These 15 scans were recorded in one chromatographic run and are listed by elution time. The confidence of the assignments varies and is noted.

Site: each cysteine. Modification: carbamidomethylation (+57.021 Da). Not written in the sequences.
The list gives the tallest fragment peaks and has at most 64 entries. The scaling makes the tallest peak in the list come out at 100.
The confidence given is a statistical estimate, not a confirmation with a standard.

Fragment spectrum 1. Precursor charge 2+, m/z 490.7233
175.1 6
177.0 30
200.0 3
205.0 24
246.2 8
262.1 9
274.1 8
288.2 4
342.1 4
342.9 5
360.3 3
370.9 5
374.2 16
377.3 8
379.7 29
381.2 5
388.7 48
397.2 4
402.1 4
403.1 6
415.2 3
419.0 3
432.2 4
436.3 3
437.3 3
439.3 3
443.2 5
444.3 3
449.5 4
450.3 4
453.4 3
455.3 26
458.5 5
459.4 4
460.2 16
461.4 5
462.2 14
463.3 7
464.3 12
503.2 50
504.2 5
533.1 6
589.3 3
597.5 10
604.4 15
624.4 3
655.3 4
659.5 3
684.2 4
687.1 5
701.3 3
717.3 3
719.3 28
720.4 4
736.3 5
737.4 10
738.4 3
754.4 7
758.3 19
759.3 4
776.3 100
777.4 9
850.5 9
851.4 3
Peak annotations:
175.1: y1
177.0: a2
205.0: b2
246.2: y2
262.1: b3
374.2: y3
379.7: y7-18^2+
388.7: y7^2+
460.2: b5-18
461.4: b5-18 M+1
462.2: y8^2+
503.2: y4
504.2: y4 M+1
589.3: b6-18
604.4: y5
701.3: y6-18
717.3: b7-18
719.3: y6
720.4: y6 M+1
758.3: y7-18
776.3: y7
777.4: y7 M+1
Call: GFGN(deam)TEQAR
Match confidence: confident, 99%

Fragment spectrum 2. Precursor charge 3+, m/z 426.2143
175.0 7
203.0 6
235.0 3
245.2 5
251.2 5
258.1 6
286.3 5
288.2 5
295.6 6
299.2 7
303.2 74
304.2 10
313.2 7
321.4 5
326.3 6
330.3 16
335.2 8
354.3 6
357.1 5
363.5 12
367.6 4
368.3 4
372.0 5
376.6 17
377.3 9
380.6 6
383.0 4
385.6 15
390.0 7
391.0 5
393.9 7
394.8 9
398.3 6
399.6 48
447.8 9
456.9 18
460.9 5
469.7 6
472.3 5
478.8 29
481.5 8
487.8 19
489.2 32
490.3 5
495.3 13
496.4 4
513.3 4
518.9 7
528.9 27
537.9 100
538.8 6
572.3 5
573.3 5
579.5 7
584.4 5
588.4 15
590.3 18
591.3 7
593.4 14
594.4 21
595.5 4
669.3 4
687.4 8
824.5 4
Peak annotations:
203.0: b2
288.2: a3
303.2: y2
394.8: b7^2+
478.8: b9-18^2+
487.8: b9^2+
489.2: y4
490.3: y4 M+1
528.9: y9-18^2+
537.9: y9^2+
588.4: y10^2+
590.3: y5
591.3: y5 M+1
687.4: b6
824.5: y7
Call: TTIHAYTADQR
Match confidence: confident, 99%

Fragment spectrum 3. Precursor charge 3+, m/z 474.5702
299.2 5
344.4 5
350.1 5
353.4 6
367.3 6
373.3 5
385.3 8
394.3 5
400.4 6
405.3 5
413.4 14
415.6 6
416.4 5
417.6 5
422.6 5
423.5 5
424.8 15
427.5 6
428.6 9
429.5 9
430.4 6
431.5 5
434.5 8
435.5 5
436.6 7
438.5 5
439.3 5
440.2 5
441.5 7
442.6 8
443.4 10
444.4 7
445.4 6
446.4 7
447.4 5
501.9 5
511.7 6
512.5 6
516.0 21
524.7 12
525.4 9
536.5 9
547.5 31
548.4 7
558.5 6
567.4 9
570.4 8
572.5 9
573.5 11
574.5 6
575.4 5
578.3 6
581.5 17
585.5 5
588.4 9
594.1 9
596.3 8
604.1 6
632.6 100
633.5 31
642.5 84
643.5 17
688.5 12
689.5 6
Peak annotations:
350.1: b3
373.3: y3
413.4: y7^2+
424.8: b7^2+
516.0: b9-18^2+
524.7: b9^2+
536.5: y9^2+
572.5: b10-18^2+
573.5: y5
581.5: b10^2+
594.1: y10^2+
596.3: b5
642.5: y11^2+
688.5: y6
689.5: y6 M+1
Call: HPDMDHDSLIIK via the M+1 peak
Match confidence: confident, 99%

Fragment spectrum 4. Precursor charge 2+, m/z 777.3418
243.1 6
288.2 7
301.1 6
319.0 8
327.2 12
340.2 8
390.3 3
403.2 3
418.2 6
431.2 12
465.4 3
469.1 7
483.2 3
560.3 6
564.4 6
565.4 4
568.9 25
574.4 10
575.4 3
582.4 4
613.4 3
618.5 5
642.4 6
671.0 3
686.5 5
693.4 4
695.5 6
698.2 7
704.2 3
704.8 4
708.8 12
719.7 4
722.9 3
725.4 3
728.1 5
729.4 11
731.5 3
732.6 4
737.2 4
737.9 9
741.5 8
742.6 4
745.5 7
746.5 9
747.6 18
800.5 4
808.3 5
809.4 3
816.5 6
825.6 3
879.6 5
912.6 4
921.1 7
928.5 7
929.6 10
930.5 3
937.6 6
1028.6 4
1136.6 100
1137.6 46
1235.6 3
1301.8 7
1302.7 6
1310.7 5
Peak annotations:
301.1: b3-18
319.0: b3
390.3: a4
418.2: b4
568.9: y10^2+
618.5: y11^2+
693.4: y6
746.5: b7
879.6: y8
1136.6: y10
1137.6: y10 M+1
1235.6: y11
1310.7: b12
Call: ASCVPCADQSSFPK
Match confidence: confident, 99%

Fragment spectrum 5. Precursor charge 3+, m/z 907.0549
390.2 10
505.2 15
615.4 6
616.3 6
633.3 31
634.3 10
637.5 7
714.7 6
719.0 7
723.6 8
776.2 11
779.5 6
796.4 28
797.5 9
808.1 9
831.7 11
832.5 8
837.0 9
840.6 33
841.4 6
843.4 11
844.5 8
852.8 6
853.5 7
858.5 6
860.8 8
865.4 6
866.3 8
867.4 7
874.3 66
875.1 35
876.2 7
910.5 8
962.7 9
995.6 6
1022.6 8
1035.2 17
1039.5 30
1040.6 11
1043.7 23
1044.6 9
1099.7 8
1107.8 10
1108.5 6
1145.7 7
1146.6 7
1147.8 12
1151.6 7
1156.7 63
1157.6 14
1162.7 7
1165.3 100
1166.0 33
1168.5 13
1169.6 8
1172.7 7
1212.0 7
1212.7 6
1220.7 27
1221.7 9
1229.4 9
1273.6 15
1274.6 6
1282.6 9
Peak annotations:
390.2: b3
505.2: y4
615.4: y5-18
616.3: y5-17
633.3: y5
634.3: y5 M+1
637.5: b10^2+
719.0: b11^2+
723.6: y11^2+
776.2: b12^2+
796.4: y6
797.5: y6 M+1
840.6: b13^2+
853.5: b7
910.5: y7
1039.5: y8
1040.6: y8 M+1
1043.7: b16^2+
1107.8: b17^2+ or y17-18^2+
1145.7: b9
1151.6: y9-17
1165.3: y18^2+
1168.5: y9
1169.6: y9 M+1
1229.4: y19^2+ or b19^2+
1273.6: b10
1274.6: b10 M+1
1282.6: y10
Call: NFQPTQHEYQYNEENYQENSR via the M+1 peak
Match confidence: probable, 90%

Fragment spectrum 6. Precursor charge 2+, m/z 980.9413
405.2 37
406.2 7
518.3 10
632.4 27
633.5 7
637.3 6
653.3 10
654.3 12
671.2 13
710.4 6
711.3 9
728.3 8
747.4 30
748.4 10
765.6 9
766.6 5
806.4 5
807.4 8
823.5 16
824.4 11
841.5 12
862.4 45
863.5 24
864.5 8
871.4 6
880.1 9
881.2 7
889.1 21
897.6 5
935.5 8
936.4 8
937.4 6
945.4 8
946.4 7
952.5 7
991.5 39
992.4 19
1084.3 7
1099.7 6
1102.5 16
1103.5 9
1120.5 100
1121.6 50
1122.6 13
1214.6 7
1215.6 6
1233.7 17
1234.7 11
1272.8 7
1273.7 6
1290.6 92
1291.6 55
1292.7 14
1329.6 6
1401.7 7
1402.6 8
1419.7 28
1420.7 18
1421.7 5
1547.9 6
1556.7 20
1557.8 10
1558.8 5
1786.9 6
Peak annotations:
405.2: y3
406.2: y3 M+1
518.3: y4
632.4: y5
633.5: y5 M+1
653.3: b6-18
654.3: b6-17
671.2: b6
711.3: b7-17
728.3: b7
747.4: y6
748.4: y6 M+1
823.5: b8-18
841.5: b8
862.4: y7
863.5: y7 M+1
880.1: y15-18^2+
889.1: y15^2+
945.4: y16^2+
952.5: b9-18
991.5: y8
992.4: y8 M+1
1099.7: b10
1102.5: y9-18
1120.5: y9
1121.6: y9 M+1
1214.6: b11
1233.7: y10
1234.7: y10 M+1
1290.6: y11
1291.6: y11 M+1
1329.6: b12
1401.7: y12-18
1402.6: y12-17
1419.7: y12
1420.7: y12 M+1
1556.7: b14
1557.8: b14 M+1
1786.9: b16
Call: AINN(deam)QEGLEEDDNITER
Match confidence: possible, 50%
Also possible: AIN(deam)NQEGLEEDDNITER - possible, 40%
Positional isomers that this scan does not fully resolve.

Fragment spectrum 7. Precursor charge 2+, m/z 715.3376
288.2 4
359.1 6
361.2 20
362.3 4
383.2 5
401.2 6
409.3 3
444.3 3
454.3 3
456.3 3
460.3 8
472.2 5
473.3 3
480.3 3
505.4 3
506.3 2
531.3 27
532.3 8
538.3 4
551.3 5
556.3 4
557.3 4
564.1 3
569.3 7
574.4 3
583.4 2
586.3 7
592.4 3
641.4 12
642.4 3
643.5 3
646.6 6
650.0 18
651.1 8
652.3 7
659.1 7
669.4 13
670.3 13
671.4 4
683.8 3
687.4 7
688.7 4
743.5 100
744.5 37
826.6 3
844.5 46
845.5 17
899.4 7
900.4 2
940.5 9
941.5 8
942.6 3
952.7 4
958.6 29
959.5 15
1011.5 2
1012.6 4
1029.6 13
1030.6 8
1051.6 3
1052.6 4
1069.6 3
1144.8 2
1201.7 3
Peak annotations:
361.2: y2
362.3: y2 M+1
383.2: b4-18
401.2: b4
444.3: a5
454.3: b5-18
460.3: y3
472.2: b5
531.3: y4
532.3: y4 M+1
569.3: b6-17
586.3: b6
650.0: y12-18^2+
669.4: b7-18
687.4: b7
743.5: y6
744.5: y6 M+1
844.5: y7
845.5: y7 M+1
899.4: b9
900.4: b9 M+1
940.5: y8-18
958.6: y8
959.5: y8 M+1
1011.5: y9-18
1012.6: y9-17
1029.6: y9
1030.6: y9 M+1
1051.6: b11-18
1052.6: b11-17
1069.6: b11
1144.8: y10
1201.7: y11
Call: LN(deam)GDANTPDAVWR
Match confidence: confident, 98%

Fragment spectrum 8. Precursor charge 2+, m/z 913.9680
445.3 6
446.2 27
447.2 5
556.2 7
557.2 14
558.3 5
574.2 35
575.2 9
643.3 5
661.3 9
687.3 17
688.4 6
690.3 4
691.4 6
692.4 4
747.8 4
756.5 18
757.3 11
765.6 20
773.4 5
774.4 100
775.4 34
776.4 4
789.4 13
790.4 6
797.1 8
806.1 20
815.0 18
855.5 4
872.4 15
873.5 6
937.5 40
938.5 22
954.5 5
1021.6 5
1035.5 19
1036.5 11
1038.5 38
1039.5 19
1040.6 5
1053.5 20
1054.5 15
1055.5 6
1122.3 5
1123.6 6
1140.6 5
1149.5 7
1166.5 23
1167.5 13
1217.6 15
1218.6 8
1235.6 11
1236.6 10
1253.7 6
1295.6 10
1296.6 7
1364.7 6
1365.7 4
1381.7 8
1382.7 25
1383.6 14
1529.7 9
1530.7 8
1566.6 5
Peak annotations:
445.3: b4
446.2: y4
447.2: y4 M+1
556.2: y5-18
557.2: y5-17
558.3: y5-17 M+1
574.2: y5
575.2: y5 M+1
643.3: b6-18
661.3: b6
687.3: y6
688.4: y6 M+1
756.5: y13-18^2+ or y7-18
765.6: y13^2+
774.4: y7
775.4: y7 M+1
789.4: b7
790.4: b7 M+1
806.1: y14-18^2+
815.0: y14^2+
872.4: b8-18
937.5: y8
938.5: y8 M+1
1021.6: y9-17
1035.5: b9-18
1036.5: b9-18 M+1
1038.5: y9
1039.5: y9 M+1
1053.5: b9
1054.5: b9 M+1
1123.6: b10-17
1140.6: b10
1149.5: y10-17
1166.5: y10
1167.5: y10 M+1
1235.6: b11-18
1253.7: b11
1295.6: y11
1296.6: y11 M+1
1381.7: b12
1382.7: y12
1383.6: y12 M+1
1529.7: y13
1530.7: y13 M+1
1566.6: b14
Call: VVVFSEQTYSIQGQNK
Match confidence: confident, 99%

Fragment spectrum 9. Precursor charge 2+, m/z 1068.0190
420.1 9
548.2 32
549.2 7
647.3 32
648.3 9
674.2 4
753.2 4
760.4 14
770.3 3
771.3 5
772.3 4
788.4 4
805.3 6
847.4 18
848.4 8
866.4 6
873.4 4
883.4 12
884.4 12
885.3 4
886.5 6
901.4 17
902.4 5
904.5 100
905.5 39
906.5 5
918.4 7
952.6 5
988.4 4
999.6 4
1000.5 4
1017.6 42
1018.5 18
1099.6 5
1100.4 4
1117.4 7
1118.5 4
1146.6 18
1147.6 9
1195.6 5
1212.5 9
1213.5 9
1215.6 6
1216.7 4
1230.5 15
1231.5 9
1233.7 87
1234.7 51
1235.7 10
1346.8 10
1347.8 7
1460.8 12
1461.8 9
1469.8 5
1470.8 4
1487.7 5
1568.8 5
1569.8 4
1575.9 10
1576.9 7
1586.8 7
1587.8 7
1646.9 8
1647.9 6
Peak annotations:
420.1: y4
548.2: y6
549.2: y6 M+1
647.3: y7
648.3: y7 M+1
674.2: b7
760.4: y8
770.3: b8-18
771.3: b8-17
788.4: b8
847.4: y9
848.4: y9 M+1
873.4: a9
883.4: b9-18
886.5: y10-18
901.4: b9
902.4: b9 M+1
904.5: y10
905.5: y10 M+1
952.6: y20^2+
988.4: b10
999.6: y11-18
1000.5: y11-17
1017.6: y11
1018.5: y11 M+1
1099.6: b11-18
1117.4: b11
1118.5: b11 M+1
1146.6: y12
1147.6: y12 M+1
1212.5: b12-18
1213.5: b12-17
1215.6: y13-18
1230.5: b12
1231.5: b12 M+1
1233.7: y13
1234.7: y13 M+1
1346.8: y14
1347.8: y14 M+1
1460.8: y15
1461.8: y15 M+1
1469.8: b15-18
1487.7: b15
1568.8: b16-18
1575.9: y16
1576.9: y16 M+1
1586.8: b16
1587.8: b16 M+1
1646.9: y17
1647.9: y17 M+1
Call: TEGAEADNISEIGSIVGATGSR via the M+1 peak
Match confidence: confident, 99%

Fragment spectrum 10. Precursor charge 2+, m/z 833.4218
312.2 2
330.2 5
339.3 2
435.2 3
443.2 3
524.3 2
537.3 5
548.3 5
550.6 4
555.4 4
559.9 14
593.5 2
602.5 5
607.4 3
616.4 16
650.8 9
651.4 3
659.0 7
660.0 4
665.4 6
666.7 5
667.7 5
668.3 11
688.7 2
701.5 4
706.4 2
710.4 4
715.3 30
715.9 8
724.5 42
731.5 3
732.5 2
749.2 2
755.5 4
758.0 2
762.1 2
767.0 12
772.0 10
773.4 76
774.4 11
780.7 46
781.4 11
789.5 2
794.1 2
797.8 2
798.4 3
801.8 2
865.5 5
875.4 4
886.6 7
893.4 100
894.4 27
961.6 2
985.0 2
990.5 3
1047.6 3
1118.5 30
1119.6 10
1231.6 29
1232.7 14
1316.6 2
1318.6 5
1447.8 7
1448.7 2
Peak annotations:
330.2: y3-18
435.2: y4
548.3: y5
559.9: b11^2+
616.4: b12^2+
665.4: b6
724.5: b14^2+
772.0: b15-18^2+
773.4: y8
774.4: y8 M+1
780.7: b15^2+
865.5: a8
875.4: b8-18
886.6: y9
893.4: b8
894.4: b8 M+1
990.5: b9
1047.6: b10
1118.5: b11
1119.6: b11 M+1
1231.6: b12
1232.7: b12 M+1
1318.6: b13
1447.8: b14
1448.7: b14 M+1
Call: AVEHLDDLPGALSELS
Match confidence: confident, 99%

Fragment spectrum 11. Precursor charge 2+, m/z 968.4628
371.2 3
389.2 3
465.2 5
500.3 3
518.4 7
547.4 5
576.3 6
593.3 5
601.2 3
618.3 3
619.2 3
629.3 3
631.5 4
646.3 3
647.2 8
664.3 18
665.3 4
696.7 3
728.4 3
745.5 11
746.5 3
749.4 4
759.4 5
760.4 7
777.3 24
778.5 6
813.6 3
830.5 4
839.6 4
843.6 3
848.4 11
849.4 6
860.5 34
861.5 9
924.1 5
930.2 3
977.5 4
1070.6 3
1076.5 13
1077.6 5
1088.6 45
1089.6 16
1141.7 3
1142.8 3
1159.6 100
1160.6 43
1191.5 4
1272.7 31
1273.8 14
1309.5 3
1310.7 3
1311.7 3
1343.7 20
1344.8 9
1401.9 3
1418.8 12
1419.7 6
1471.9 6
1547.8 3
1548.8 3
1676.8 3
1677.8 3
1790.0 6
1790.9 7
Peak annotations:
371.2: y3-18
389.2: y3
465.2: b4
500.3: y4-18
518.4: y4
576.3: b5-17
593.3: b5
631.5: y5
646.3: b6-18
647.2: b6-17
664.3: b6
665.3: b6 M+1
728.4: y6-17
745.5: y6
746.5: y6 M+1
749.4: a7
759.4: b7-18
760.4: b7-17
777.3: b7
778.5: b7 M+1
830.5: b8-18
848.4: b8
849.4: b8 M+1
860.5: y7
861.5: y7 M+1
977.5: b9
1070.6: y9-18
1076.5: b10
1077.6: b10 M+1
1088.6: y9
1089.6: y9 M+1
1141.7: y10-18
1159.6: y10
1160.6: y10 M+1
1191.5: b11
1272.7: y11
1273.8: y11 M+1
1343.7: y12
1344.8: y12 M+1
1418.8: b13
1419.7: b13 M+1
1471.9: y13
1547.8: b14
1548.8: b14 M+1
1676.8: b15
1677.8: b15 M+1
1790.0: b16
1790.9: b16 M+1
Call: N(deam)DYAQAIAEVDNIEEIK
Match confidence: confident, 98%

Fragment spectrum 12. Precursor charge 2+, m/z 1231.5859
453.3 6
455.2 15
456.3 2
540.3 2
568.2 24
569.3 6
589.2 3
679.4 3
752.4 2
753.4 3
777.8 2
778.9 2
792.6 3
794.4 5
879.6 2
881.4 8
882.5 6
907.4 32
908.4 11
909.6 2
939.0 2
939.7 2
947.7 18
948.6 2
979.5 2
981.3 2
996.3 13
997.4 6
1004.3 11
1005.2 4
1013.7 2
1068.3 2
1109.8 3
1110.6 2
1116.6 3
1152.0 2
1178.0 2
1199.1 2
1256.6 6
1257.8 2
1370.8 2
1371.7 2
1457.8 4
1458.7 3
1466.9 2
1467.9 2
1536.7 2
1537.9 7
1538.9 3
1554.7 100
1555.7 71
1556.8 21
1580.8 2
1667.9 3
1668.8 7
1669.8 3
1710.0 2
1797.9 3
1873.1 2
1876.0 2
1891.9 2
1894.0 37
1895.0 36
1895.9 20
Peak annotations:
455.2: b4
456.3: b4 M+1
540.3: a5
568.2: b5
569.3: b5 M+1
589.2: y5
752.4: y6
777.8: y13^2+
794.4: b7
881.4: y7
907.4: b8
908.4: b8 M+1
947.7: y16^2+
996.3: y8
997.4: y8 M+1
1004.3: b9 or y17^2+
1256.6: y10
1370.8: y11
1371.7: y11 M+1
1457.8: y12
1458.7: y12 M+1
1536.7: y13-18
1554.7: y13
1555.7: y13 M+1
1580.8: b14
1667.9: y14
1710.0: b15
1894.0: y16
1895.0: y16 M+1
Call: DPLELPEIPSNFIDEYNQDGR via the M+1 peak
Match confidence: confident, 99%

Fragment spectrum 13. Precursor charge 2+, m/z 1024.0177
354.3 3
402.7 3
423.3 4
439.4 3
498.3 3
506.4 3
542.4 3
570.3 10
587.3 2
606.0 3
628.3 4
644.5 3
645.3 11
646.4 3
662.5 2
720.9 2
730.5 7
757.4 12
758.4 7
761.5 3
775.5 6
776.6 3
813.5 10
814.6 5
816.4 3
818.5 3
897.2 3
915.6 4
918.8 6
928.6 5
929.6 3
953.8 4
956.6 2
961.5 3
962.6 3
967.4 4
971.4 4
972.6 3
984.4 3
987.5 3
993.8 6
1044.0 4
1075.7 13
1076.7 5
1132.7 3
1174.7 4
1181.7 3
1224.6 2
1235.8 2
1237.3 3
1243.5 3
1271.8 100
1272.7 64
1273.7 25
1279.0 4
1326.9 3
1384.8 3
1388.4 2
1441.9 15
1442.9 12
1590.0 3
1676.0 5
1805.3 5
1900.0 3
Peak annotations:
354.3: b3-17
423.3: y3
587.3: b5-18
644.5: b6-18
645.3: b6-17
646.4: b6-17 M+1
662.5: b6
757.4: b7-18
775.5: b7
776.6: b7 M+1
813.5: y6
814.6: y6 M+1
928.6: y7
929.6: y7 M+1
953.8: b9-18
1075.7: y8
1076.7: y8 M+1
1174.7: y9
1271.8: y10
1272.7: y10 M+1
1384.8: y11
1441.9: y12
1442.9: y12 M+1
1676.0: y14
Call: QLESFGLPVFDNFEIYK via the M+1 peak
Match confidence: confident, 99%

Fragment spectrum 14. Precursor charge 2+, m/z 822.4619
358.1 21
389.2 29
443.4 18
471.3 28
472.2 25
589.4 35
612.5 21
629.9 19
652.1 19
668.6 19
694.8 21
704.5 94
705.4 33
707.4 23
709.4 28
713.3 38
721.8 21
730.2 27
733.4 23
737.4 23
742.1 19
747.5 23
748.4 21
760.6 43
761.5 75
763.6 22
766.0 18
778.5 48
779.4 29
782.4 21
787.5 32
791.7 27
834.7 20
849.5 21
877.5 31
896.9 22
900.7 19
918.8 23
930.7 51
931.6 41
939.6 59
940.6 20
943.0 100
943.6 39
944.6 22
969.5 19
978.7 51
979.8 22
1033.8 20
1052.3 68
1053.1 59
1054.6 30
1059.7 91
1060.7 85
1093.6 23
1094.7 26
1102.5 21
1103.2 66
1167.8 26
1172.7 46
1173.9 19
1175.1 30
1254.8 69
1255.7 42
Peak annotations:
358.1: b3
389.2: y3
443.4: a4
471.3: b4
589.4: y5
704.5: y6
705.4: y6 M+1
930.7: y8
939.6: b8
940.6: b8 M+1
1054.6: b9
1059.7: y9
1167.8: b10
1172.7: y10
1173.9: y10 M+1
1254.8: b11
1255.7: b11 M+1
Call: IDELIELIDLSELK via the M+1 peak
Match confidence: confident, 99%

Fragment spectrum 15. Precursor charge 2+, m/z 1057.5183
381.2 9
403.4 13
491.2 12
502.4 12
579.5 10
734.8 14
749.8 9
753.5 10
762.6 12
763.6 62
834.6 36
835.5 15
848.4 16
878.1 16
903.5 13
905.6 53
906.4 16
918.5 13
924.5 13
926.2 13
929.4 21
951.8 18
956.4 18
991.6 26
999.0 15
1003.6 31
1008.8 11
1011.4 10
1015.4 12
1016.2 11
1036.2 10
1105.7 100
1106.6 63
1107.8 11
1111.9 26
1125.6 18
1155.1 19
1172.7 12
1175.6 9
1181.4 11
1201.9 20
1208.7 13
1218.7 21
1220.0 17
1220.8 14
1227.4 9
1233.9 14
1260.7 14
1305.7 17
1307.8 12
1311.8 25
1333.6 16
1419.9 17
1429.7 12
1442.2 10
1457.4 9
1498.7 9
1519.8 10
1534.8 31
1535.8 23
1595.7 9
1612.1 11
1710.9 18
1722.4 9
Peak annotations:
403.4: y3
502.4: y4
579.5: b5
763.6: y6
834.6: y7
835.5: y7 M+1
905.6: y8
906.4: y8 M+1
991.6: b9-17
1105.7: y10
1106.6: y10 M+1
1208.7: b11
1218.7: y11
1305.7: y12
1419.9: y13
1534.8: y14
1535.8: y14 M+1
1710.9: b16
Call: VFANFDNSIAEAANFVLDR via the M+1 peak
Match confidence: confident, 98%

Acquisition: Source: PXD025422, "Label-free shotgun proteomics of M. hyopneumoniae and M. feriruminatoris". Species in the dataset: Mesomycoplasma hyopneumoniae 232 and Mycoplasma feriruminatoris. Washed cell pellets lysed in urea or SDS (FASP) buffer, reduced, alkylated, digested with Lys-C then trypsin, C18 desalted; nanoLC C18 120 min gradient on LTQ-Orbitrap Velos Pro, positive DDA top-20 CID. Experimental condition: strain: 232; material: cells; medium: Hayflick medium without glucose with 0.5% sodium pyruvate; time: 48 h growth. Digestion of the proteins employed trypsin. Peptides were fragmented with CID and the spectra were recorded on LTQ Orbitrap Velos. MS2 resolution: low (0.5 m/z tolerance).